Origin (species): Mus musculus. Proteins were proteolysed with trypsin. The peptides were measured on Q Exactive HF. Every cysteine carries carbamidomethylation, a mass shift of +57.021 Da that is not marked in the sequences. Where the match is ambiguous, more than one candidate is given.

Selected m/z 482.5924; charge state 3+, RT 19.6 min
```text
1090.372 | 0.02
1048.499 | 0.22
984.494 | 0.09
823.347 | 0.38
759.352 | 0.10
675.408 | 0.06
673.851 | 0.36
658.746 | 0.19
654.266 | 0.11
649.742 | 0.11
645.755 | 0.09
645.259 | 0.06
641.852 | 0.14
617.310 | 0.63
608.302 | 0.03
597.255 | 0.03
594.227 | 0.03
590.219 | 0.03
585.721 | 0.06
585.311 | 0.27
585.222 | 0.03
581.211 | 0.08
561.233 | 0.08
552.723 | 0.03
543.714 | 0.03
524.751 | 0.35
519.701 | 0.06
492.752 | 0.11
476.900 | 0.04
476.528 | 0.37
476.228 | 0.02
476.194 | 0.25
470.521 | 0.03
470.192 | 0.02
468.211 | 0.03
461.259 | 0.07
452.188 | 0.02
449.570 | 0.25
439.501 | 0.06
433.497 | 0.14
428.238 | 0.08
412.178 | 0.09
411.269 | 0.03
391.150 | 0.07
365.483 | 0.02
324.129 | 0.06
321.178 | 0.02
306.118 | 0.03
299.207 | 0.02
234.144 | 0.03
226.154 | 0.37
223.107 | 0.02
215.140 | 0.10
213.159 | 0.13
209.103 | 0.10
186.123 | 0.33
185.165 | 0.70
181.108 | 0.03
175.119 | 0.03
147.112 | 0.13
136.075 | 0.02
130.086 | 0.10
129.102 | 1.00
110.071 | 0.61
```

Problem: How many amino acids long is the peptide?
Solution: Residue count: 13.

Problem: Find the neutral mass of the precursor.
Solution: Mass (neutral) 1444.755 Da, computed as (m/z − 1.00728) × 3.

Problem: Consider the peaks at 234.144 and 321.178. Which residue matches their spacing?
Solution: Between the peaks lies a gap of 87.034, matching serine (S), for which the residue mass is 87.032.

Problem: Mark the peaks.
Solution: y1 +K 147.112, y2 +S 234.144, y3 +S 321.178, y4 +M(ox) 468.211, y5 +E 597.255, y7 +PE 823.347, y7^2+ 412.178, y8^2+ +K 476.228, y9 +P 1048.499, y9^2+ 524.751, y11^2+ +GK 617.310, y12^2+ +L 673.851, y12^3+ 449.570, b2 +VL 213.159, y1-H2O 129.102, y1-NH3 130.086, y7-CH4SO 759.352, y9-CH4SO 984.494, y9-CH4SO^2+ 492.752, y11-CH4SO^2+ 585.311, y11-H2O^2+ 608.302, y12-CH4SO^2+ 641.852, a2 185.165, precursor-CH4SO^3+ 461.259, internal LGK 299.207, internal GKPK 411.269

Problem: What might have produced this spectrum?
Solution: VLGKPKPEEM(ox)SSK
Confidence in the match: 99%